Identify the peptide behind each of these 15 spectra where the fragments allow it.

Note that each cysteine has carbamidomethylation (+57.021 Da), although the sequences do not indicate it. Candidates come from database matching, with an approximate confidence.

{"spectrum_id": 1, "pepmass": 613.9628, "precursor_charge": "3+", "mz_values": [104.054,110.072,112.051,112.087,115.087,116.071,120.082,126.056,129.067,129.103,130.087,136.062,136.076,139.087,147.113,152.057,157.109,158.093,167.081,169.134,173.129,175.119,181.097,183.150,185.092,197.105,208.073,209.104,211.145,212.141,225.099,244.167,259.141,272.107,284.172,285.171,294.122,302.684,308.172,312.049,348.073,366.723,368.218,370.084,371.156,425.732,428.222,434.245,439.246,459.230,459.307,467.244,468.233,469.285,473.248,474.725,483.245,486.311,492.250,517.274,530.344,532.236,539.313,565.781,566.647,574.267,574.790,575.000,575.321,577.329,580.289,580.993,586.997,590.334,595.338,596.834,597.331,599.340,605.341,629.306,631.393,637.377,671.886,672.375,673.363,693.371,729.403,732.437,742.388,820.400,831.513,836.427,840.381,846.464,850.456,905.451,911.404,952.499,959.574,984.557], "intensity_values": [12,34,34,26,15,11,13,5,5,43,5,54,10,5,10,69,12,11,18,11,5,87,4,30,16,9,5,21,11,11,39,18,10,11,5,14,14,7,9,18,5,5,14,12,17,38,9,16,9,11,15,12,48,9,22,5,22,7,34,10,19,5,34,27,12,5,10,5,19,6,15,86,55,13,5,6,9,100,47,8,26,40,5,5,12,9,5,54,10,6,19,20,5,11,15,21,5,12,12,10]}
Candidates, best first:
1. MGT[+79.9663]PSAGAGAGAVTTAGVKR: 75%
2. MGTPS[+79.9663]AGAGAGAVTTAGVKR: 15%
Positional isomers that this scan does not fully resolve.
Ions assigned, assuming the first: {"y1": 175.119, "y4": 459.307, "y5": 530.344, "y6": 631.393, "y7": 732.437, "y7(2+)": 366.723, "y8": 831.513, "y10": 959.574, "b3": 370.084, "y1-18": 157.109, "y1-17": 158.093, "y14-18(2+)": 599.340, "b3-98": 272.107, "b11-98": 840.381, "b12-98": 911.404, "imm(M)": 104.054, "imm(R-17)": 112.087}

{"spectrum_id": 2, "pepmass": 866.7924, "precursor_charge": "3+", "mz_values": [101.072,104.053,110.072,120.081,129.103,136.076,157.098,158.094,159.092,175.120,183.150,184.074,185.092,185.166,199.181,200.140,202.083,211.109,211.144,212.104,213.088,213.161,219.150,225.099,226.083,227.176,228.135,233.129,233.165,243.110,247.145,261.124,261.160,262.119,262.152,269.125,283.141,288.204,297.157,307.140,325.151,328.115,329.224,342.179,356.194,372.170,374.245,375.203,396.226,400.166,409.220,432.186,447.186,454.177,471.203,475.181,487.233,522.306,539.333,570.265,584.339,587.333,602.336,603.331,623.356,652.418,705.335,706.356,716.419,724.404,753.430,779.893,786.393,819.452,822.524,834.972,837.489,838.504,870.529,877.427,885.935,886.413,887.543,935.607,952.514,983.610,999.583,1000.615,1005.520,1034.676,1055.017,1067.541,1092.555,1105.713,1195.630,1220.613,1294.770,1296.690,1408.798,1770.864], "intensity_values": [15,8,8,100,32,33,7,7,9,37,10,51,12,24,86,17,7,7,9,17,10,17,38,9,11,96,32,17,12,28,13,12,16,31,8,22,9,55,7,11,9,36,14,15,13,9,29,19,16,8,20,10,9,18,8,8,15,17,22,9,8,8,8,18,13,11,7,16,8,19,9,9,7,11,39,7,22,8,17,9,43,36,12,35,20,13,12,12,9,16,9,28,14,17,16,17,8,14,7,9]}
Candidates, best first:
1. ILFVQNLPDDFTKDDLTTIFSR: 90%
Modifications: none | Formula: C119H184N28O37 | Mass error: +6.8 ppm | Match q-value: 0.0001
Ions assigned: {"y1": 175.120, "y2": 262.152, "y3": 409.220, "y4": 522.306, "y5": 623.356, "y6": 724.404, "y7": 837.489, "y8": 952.514, "y9": 1067.541, "y10": 1195.630, "y11": 1296.690, "y13(2+)": 779.893, "y15": 1770.864, "y15(2+)": 885.935, "b2": 227.176, "b3": 374.245, "y1-17": 158.094, "y15-17(2+)": 877.427, "y18-17(2+)": 1055.017, "a2": 199.181, "internal PDD": 328.115, "internal VQN": 342.179, "internal QNL": 356.194, "internal FVQ": 375.203, "internal PDDF": 475.181, "imm(Q)": 101.072, "imm(F)": 120.081}

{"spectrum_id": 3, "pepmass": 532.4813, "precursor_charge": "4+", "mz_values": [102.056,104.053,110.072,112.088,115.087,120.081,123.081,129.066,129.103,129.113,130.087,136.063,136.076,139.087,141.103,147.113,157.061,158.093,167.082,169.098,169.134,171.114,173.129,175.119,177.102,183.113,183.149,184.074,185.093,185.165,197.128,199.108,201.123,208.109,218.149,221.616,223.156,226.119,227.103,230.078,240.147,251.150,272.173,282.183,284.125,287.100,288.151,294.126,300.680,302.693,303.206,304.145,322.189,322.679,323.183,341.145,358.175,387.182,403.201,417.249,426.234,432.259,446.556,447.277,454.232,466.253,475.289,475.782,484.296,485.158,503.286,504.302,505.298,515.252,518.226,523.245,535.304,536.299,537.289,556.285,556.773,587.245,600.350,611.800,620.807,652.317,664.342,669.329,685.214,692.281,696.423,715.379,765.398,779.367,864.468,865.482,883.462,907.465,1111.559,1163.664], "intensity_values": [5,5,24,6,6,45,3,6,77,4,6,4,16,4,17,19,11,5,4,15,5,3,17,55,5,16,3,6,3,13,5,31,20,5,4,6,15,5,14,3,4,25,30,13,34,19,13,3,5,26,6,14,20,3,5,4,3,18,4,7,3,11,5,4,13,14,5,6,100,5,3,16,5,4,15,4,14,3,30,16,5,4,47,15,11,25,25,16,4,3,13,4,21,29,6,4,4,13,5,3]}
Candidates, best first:
1. RM[+15.9949]T[+79.9663]MSSPEGFKDENVFR: 80%
2. RM[+15.9949]TMSS[+79.9663]PEGFKDENVFR: 15%
Positional isomers that this scan does not fully resolve.
Ions assigned, assuming the first: {"y1": 175.119, "y2": 322.189, "y4": 535.304, "y5": 664.342, "y6": 779.367, "y7": 907.465, "y7(2+)": 454.232, "y9": 1111.559, "y9(2+)": 556.285, "y10(2+)": 620.807, "y11(2+)": 669.329, "y11(3+)": 446.556, "b2": 304.145, "b3": 485.158, "y1-17": 158.093, "y10-18(2+)": 611.800, "b2-64": 240.147, "b3-98": 387.182, "b4-98": 518.226, "b5-18": 685.214, "b6-98": 692.281, "a1": 129.113, "internal PEG": 284.125, "imm(E)": 102.056, "imm(M)": 104.053, "imm(R-17)": 112.088, "imm(F)": 120.081}

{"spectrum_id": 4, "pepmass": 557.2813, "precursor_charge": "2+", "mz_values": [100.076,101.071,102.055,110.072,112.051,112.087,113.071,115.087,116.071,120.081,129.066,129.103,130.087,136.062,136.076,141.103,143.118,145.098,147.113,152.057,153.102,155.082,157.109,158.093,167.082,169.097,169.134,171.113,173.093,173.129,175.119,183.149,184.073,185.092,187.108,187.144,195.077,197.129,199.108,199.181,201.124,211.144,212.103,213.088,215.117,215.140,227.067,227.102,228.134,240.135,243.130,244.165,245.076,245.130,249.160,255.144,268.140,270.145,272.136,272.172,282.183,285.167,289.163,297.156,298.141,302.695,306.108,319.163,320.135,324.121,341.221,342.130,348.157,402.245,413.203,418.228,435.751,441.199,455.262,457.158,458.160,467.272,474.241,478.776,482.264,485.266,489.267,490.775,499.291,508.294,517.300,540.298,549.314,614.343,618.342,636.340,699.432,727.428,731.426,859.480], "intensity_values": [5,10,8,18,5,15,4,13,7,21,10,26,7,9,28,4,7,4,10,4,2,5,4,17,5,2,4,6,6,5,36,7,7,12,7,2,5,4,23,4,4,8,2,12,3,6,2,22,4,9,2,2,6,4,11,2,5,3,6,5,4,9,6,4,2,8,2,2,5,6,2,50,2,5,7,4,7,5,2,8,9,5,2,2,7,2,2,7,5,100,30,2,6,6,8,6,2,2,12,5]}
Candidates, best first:
1. GARLS[+79.9663]FLGGR: 99%
Modifications: phosphorylation on S5 | Formula: C45H77N16O15P | Mass error: -1.0 ppm | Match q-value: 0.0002
Ions assigned: {"y1": 175.119, "y3": 289.163, "y4": 402.245, "y5": 549.314, "b2": 129.066, "b3": 285.167, "b7(2+)": 413.203, "y1-18": 157.109, "y1-17": 158.093, "y2-17": 215.117, "y3-17": 272.136, "y6-98": 618.342, "y7-98": 731.426, "b3-17": 268.140, "b5-98": 467.272, "b6-98": 614.343, "b7-98": 727.428, "a2": 101.071, "prec-98(2+)": 508.294, "internal LGG": 228.134, "imm(R-17)": 112.087, "imm(F)": 120.081}

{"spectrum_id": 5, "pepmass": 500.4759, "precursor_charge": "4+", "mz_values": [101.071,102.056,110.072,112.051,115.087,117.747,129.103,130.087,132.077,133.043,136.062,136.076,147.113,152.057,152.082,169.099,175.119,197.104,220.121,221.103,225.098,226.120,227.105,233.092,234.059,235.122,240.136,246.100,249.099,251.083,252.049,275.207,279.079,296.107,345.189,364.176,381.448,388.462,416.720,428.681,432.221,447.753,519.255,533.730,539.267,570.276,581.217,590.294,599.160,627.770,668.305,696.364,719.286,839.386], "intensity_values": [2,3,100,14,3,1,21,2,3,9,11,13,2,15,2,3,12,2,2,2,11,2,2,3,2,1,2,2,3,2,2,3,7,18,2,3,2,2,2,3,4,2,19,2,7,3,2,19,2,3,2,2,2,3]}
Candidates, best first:
1. HSTGDRSDVETSHASAGER: 90%
Modifications: none | Formula: C77H123N29O34 | Mass error: -2.1 ppm | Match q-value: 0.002
Ions assigned: {"y1": 175.119, "y4": 432.221, "y5": 519.255, "y6": 590.294, "y7(2+)": 364.176, "b2": 225.098, "b8(2+)": 428.681, "b10-18(2+)": 533.730, "b12-18(2+)": 627.770, "a2": 197.104, "imm(E)": 102.056, "imm(H)": 110.072}

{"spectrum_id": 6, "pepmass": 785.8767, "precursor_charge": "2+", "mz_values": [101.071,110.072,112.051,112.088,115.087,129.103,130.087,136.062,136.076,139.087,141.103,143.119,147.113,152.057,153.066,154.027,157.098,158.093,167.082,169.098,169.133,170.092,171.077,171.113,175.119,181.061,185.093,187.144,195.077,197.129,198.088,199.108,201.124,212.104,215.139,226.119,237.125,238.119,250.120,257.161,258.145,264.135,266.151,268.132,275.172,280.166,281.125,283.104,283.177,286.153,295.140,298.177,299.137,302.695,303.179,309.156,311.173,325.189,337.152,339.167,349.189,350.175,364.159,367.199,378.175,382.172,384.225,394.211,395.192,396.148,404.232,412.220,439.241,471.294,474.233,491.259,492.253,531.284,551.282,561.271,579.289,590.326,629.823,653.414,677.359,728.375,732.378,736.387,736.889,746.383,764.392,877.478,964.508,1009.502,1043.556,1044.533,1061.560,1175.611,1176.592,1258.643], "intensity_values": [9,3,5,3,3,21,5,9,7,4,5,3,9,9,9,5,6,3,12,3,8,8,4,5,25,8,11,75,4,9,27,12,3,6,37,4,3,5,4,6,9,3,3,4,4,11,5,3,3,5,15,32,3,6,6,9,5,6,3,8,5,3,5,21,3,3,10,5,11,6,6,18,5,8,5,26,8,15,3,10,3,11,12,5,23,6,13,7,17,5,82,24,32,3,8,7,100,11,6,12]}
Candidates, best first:
1. TLT[+79.9663]NPSISSVSTQR: 99%
Modifications: phosphorylation on T3 | Formula: C61H108N19O27P | Mass error: -0.7 ppm | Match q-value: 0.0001
Ions assigned: {"y1": 175.119, "y2": 303.179, "y4": 491.259, "y5": 590.326, "y6": 677.359, "y7": 764.392, "y8": 877.478, "y8(2+)": 439.241, "y9": 964.508, "y10": 1061.560, "y10(2+)": 531.284, "y11": 1175.611, "b2": 215.139, "y1-17": 158.093, "y2-17": 286.153, "y4-17": 474.233, "y7-18": 746.383, "y10-18": 1043.556, "y10-17": 1044.533, "y12-98": 1258.643, "y12-98(2+)": 629.823, "b2-18": 197.129, "b3-98": 298.177, "b4-98": 412.220, "a2": 187.144, "prec-98(2+)": 736.889, "internal PS-28": 157.098, "internal PS-18": 167.082, "internal PS": 185.093, "internal SI": 201.124, "internal NP": 212.104, "internal NPS-18": 281.125, "internal NPS": 299.137, "imm(Q)": 101.071, "imm(R-17)": 112.088}

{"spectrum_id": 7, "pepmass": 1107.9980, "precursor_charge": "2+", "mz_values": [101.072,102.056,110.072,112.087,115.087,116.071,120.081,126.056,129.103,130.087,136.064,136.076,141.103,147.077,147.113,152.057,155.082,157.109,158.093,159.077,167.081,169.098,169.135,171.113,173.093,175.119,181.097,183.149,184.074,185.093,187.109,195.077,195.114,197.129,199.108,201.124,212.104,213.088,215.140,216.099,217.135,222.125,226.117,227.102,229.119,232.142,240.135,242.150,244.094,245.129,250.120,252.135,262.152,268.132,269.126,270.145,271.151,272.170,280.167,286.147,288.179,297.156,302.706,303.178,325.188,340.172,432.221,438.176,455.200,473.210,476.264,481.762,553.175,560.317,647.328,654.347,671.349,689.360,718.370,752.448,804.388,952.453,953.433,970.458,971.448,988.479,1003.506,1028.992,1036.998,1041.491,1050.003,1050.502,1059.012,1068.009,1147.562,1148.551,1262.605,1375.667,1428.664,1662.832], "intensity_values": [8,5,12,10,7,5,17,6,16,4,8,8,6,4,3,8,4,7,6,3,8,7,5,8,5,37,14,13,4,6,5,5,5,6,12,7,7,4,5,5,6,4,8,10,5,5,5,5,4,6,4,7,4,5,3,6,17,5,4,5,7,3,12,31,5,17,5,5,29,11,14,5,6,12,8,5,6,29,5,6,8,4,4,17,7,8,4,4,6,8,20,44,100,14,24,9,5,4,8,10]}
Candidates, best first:
1. RNS[+79.9663]DTSVLDLTEDEKEQR: 98%
Modifications: phosphorylation on S3 | Formula: C85H144N27O40P | Mass error: +0.6 ppm | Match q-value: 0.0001
Ions assigned: {"y1": 175.119, "y2": 303.178, "y3": 432.221, "y4": 560.317, "y5": 689.360, "y6": 804.388, "y9": 1147.562, "y10": 1262.605, "y11": 1375.667, "y14": 1662.832, "b2": 271.151, "b4": 553.175, "y1-18": 157.109, "y1-17": 158.093, "y2-17": 286.147, "y5-18": 671.349, "b3-98": 340.172, "b4-98": 455.200, "b9-98": 970.458, "b13-98": 1428.664, "prec-98(2+)": 1059.012, "imm(Q)": 101.072, "imm(E)": 102.056, "imm(R-17)": 112.087}

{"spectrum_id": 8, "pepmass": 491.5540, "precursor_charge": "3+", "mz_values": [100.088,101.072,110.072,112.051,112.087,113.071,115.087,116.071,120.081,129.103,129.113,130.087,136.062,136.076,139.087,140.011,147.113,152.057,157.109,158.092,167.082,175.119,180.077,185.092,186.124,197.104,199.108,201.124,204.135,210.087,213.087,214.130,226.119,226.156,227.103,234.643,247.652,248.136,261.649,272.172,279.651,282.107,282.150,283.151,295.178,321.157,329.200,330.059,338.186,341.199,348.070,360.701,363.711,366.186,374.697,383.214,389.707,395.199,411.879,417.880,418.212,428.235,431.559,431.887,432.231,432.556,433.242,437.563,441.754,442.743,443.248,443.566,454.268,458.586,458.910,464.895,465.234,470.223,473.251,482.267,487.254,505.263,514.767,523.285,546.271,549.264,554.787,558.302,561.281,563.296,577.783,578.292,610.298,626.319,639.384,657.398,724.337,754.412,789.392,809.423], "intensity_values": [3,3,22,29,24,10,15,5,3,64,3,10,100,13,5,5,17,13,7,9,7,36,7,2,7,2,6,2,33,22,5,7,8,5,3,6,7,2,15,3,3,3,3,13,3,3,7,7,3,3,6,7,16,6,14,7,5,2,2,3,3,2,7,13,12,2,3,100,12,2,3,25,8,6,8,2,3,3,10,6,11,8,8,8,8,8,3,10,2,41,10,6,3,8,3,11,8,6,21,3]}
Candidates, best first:
1. RGS[+79.9663]M[+15.9949]RPEPQYR: 99%
Modifications: phosphorylation on S3 and oxidation on M4 | Formula: C57H94N21O21PS | Mass error: +0.7 ppm | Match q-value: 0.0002
Ions assigned: {"y1": 175.119, "y2": 338.186, "y4": 563.296, "y4(2+)": 282.150, "y6": 789.392, "y6(2+)": 395.199, "y7(2+)": 473.251, "b2": 214.130, "y1-18": 157.109, "y1-17": 158.092, "y2-17": 321.157, "y4-17": 546.271, "b2-17": 197.104, "b3-98": 283.151, "a1": 129.113, "prec-64(3+)": 470.223, "imm(Q)": 101.072, "imm(R-17)": 112.087, "imm(Y)": 136.076}

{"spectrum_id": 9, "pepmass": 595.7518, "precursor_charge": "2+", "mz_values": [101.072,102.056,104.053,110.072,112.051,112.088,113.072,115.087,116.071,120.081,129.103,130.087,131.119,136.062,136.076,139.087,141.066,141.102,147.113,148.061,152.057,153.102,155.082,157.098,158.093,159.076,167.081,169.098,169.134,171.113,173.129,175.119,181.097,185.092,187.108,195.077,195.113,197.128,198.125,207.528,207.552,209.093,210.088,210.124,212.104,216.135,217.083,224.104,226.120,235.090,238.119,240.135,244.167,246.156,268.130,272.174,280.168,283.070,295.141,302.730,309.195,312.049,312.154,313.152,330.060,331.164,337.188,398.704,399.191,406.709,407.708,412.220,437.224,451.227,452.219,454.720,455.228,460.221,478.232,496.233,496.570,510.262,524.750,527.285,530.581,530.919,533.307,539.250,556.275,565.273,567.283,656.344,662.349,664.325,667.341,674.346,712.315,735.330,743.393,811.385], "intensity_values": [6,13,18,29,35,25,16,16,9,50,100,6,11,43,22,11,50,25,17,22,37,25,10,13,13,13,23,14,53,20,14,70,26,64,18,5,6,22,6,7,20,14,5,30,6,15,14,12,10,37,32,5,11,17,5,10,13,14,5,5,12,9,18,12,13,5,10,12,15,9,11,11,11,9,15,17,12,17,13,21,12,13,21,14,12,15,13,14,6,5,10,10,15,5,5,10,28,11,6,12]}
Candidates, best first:
1. TT[+79.9663]PVDSKFSE: 80%
2. T[+79.9663]TPVDSKFSE: 20%
Positional isomers that this scan does not fully resolve.
Ions assigned, assuming the first: {"y1": 148.061, "y2": 235.090, "y4": 510.262, "y6": 712.315, "y7": 811.385, "y8(2+)": 454.720, "b2": 283.070, "y2-18": 217.083, "b2-98": 185.092, "imm(E)": 102.056, "imm(F)": 120.081}

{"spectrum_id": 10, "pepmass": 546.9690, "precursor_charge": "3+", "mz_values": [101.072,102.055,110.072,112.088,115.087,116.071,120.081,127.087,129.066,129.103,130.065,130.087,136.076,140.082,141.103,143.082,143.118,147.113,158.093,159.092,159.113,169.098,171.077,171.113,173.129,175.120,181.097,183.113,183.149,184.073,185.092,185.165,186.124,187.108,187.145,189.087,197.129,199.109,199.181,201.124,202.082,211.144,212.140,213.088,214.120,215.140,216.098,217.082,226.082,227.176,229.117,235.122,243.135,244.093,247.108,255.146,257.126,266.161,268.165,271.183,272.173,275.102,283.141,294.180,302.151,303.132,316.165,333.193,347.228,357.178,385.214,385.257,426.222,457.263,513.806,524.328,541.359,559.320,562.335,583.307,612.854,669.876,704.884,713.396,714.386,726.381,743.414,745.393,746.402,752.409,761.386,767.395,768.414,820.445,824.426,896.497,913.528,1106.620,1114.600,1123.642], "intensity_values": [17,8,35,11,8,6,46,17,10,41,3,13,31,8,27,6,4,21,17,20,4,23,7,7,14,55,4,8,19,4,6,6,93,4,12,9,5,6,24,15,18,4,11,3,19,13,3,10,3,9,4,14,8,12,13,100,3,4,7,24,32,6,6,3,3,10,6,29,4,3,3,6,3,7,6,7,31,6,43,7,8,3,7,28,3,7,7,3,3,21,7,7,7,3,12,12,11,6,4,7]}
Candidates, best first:
1. NVSNTPLGLSDIRPR: 98%
Modifications: none | Formula: C69H119N23O23 | Mass error: +0.2 ppm | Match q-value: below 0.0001
Ions assigned: {"y1": 175.120, "y2": 272.173, "y4": 541.359, "y4(2+)": 271.183, "y6": 743.414, "y8": 913.528, "y8(2+)": 457.263, "y9(2+)": 513.806, "y10": 1123.642, "y10(2+)": 562.335, "y11(2+)": 612.854, "y12(2+)": 669.876, "y13(2+)": 713.396, "b2": 214.120, "b7": 726.381, "b9": 896.497, "y1-17": 158.093, "y2-17": 255.146, "y4-17": 524.328, "y10-17": 1106.620, "y13-17(2+)": 704.884, "b3-18": 283.141, "a2": 186.124, "internal PLG": 268.165, "internal SNT": 303.132, "internal PLGLSD": 583.307, "imm(R-17)": 112.088}

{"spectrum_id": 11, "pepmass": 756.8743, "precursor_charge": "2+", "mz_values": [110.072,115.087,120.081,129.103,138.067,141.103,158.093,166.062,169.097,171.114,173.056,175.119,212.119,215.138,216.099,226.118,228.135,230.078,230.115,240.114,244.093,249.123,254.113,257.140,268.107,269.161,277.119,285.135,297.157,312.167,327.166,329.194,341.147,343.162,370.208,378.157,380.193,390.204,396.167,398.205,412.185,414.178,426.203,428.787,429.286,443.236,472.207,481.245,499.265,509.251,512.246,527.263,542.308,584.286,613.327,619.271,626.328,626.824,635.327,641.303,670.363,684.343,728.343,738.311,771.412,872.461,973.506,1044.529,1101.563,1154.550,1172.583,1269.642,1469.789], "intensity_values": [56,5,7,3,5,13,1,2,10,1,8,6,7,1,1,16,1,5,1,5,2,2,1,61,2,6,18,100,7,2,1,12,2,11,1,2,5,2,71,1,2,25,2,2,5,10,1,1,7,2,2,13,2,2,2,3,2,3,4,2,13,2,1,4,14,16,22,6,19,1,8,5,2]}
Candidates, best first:
1. DGAPAGATTTGAVNPGR: 99%
Modifications: none | Formula: C61H101N21O24 | Mass error: +0.8 ppm | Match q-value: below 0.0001
Ions assigned: {"y1": 175.119, "y3": 329.194, "y4": 443.236, "y5": 542.308, "y7": 670.363, "y8": 771.412, "y9": 872.461, "y10": 973.506, "y11": 1044.529, "y12": 1101.563, "y14": 1269.642, "y14(2+)": 635.327, "b2": 173.056, "b3": 244.093, "b4": 341.147, "b5": 412.185, "y1-17": 158.093, "y3-17": 312.167, "y4-17": 426.203, "y14-18(2+)": 626.328, "y14-17(2+)": 626.824, "a3": 216.099, "internal GAP": 226.118, "internal GAV": 228.135, "internal GAT": 230.115, "internal GAPA": 297.157, "internal PAGAT": 398.205}

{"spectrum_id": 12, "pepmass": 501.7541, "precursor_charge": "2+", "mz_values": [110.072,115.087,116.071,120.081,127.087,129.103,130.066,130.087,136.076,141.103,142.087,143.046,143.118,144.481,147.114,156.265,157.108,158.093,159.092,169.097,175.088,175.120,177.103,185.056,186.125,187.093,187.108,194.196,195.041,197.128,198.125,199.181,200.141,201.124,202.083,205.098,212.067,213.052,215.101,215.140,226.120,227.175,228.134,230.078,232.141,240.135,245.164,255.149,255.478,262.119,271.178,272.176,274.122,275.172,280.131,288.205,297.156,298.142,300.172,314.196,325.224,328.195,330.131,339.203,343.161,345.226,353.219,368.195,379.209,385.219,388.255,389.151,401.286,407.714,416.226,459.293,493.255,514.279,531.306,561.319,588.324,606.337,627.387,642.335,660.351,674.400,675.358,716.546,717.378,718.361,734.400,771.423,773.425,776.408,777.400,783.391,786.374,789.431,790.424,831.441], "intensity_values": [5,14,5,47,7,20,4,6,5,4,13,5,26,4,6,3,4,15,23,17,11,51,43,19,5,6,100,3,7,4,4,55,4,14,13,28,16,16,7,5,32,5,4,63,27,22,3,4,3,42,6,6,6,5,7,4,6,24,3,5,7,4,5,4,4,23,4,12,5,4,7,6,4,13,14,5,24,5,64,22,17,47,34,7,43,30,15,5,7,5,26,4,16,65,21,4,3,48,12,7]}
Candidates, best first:
1. DNLEWLGR: 99%
Modifications: none | Formula: C44H67N13O14 | Mass error: +0.6 ppm | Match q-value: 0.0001
Ions assigned: {"y1": 175.120, "y2": 232.141, "y3": 345.226, "y4": 531.306, "y5": 660.351, "y6": 773.425, "b2": 230.078, "b3": 343.161, "y1-18": 157.108, "y1-17": 158.093, "y3-17": 328.195, "y4-17": 514.279, "y5-18": 642.335, "b2-18": 212.067, "b2-17": 213.052, "a2": 202.083, "imm(W)": 159.092}

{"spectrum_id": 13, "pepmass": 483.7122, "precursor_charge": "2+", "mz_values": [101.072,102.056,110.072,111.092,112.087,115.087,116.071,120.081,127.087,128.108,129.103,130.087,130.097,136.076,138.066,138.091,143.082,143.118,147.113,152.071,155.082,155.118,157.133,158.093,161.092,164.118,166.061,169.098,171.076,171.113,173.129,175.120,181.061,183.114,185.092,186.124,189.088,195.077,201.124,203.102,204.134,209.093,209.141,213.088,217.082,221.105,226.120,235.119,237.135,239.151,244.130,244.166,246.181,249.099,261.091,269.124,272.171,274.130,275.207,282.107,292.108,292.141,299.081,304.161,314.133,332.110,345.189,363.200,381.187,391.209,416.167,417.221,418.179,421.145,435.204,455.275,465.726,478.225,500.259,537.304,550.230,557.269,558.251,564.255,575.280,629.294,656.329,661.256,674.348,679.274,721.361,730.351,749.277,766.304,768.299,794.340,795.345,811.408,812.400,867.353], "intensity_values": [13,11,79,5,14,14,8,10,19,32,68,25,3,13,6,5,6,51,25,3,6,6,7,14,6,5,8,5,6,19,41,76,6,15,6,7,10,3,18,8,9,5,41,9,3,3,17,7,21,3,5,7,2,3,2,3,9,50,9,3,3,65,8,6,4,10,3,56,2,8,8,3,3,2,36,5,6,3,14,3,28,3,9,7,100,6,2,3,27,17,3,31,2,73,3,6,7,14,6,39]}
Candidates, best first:
1. VTSEDMER: 99%
Modifications: none | Formula: C37H63N11O17S | Mass error: -2.6 ppm | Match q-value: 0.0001
Ions assigned: {"y1": 175.120, "y2": 304.161, "y3": 435.204, "y4": 550.230, "y5": 679.274, "y6": 766.304, "y7": 867.353, "b2": 201.124, "y1-17": 158.093, "y3-17": 418.179, "y5-18": 661.256, "y6-17": 749.277, "b2-18": 183.114, "a2": 173.129, "internal SED": 332.110, "imm(E)": 102.056, "imm(R-17)": 112.087}

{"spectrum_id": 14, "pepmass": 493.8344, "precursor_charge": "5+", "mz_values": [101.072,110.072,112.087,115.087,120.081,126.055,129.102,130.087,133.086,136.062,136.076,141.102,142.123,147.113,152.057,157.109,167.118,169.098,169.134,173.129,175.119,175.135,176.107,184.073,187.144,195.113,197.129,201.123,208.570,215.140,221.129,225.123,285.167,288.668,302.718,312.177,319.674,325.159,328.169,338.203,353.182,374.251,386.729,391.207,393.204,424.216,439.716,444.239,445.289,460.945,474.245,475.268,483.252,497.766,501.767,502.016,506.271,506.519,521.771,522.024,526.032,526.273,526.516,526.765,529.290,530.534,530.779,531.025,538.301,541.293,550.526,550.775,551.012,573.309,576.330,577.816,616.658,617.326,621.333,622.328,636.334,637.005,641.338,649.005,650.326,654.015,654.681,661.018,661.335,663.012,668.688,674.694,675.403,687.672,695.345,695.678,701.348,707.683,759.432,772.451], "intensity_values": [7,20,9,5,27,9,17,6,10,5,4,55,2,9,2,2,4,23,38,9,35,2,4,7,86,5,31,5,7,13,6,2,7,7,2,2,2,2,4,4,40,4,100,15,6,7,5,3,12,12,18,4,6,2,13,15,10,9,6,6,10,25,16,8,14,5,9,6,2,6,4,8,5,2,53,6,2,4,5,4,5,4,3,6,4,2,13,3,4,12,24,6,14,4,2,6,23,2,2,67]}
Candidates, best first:
1. APPPGMVRPPPRS[+79.9663]PS[+79.9663]PDRTHR: 90%
Modifications: phosphorylation on S13 and phosphorylation on S15 | Formula: C99H163N35O33P2S | Mass error: +0.3 ppm | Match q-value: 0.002
Ions assigned: {"y1": 175.119, "y2": 312.177, "y4(2+)": 285.167, "y6(2+)": 391.207, "b2": 169.098, "b7": 650.326, "y1-18": 157.109, "a2": 141.102, "prec-98(5+)": 474.245, "imm(H)": 110.072, "imm(R-17)": 112.087}

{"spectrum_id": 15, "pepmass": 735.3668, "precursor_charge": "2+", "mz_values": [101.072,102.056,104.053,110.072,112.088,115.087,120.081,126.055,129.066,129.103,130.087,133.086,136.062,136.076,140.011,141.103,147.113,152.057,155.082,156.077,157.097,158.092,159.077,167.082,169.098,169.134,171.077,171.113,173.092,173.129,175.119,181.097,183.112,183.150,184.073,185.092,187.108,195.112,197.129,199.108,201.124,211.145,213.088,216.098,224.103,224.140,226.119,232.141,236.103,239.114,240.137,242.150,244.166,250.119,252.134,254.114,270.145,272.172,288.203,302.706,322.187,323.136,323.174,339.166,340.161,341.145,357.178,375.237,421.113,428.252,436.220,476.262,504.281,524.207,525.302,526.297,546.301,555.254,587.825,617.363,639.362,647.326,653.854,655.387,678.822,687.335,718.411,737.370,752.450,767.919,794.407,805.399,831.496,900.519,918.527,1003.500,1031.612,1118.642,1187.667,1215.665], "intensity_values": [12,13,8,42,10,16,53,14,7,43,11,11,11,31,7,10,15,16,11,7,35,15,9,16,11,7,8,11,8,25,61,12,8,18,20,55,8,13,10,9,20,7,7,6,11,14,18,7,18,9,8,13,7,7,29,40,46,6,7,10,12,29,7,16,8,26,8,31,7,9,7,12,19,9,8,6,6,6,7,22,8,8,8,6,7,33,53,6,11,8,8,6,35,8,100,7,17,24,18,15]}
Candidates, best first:
1. SPS[+79.9663]SLSLTLESLR: 90%
2. S[+79.9663]PSSLSLTLESLR: 10%
Positional isomers that this scan does not fully resolve.
Modifications: phosphorylation on S3 | Formula: C59H105N16O25P | Mass error: +1.1 ppm | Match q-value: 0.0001
Ions assigned, assuming the first: {"y1": 175.119, "y2": 288.203, "y3": 375.237, "y4": 504.281, "y5": 617.363, "y6": 718.411, "y7": 831.496, "y8": 918.527, "y9": 1031.612, "y10": 1118.642, "b2": 185.092, "y1-17": 158.092, "y8-18": 900.519, "y11-98": 1187.667, "b2-18": 167.082, "b3-98": 254.114, "b4-98": 341.145, "b4-18": 421.113, "a2": 157.097, "imm(E)": 102.056, "imm(R-17)": 112.088}

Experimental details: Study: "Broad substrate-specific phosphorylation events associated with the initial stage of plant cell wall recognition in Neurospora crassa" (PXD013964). The sample was prepared from Neurospora crassa. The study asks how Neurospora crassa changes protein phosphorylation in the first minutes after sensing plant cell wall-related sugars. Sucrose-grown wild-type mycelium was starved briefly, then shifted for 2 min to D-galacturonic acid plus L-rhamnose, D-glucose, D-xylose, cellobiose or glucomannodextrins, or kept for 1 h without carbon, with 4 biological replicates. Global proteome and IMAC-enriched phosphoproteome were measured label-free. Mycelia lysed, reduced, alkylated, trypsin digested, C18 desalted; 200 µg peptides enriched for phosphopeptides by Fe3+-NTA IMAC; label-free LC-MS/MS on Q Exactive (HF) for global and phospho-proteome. Digested with trypsin.